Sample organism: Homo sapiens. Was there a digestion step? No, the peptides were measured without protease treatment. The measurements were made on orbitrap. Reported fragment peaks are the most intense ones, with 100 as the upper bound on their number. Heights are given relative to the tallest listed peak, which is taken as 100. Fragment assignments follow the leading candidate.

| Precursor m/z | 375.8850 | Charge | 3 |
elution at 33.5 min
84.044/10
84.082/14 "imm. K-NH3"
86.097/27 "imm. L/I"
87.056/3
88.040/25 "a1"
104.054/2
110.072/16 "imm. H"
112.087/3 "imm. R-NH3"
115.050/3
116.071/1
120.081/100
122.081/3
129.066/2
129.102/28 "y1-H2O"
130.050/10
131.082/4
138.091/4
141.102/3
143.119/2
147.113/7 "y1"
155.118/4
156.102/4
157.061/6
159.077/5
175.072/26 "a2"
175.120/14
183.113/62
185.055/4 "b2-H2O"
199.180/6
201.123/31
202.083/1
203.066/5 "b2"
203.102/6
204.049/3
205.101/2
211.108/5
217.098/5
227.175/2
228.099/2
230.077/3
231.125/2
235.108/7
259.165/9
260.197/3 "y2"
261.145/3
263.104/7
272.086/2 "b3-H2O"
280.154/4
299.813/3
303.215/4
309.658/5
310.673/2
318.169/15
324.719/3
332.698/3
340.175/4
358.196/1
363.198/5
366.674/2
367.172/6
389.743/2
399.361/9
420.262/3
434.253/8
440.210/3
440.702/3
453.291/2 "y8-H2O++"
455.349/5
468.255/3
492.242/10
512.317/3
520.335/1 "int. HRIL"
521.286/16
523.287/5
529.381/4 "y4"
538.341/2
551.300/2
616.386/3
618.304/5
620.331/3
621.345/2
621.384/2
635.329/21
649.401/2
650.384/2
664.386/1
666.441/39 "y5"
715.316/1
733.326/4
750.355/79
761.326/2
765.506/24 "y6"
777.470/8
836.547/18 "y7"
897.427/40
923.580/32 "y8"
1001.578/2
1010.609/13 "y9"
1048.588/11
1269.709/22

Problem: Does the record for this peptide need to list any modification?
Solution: None.

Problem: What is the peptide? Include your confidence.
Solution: DSSAVHRILK - high, 99%
Probably co-isolated: EVFDNSMKR, 3+, precursor 375.85. Ions: 175.120 = y1; 303.215 = y2; 434.253 = y3; 521.286 = y4; 635.329 = y5; 750.355 = y6; 897.427 = y7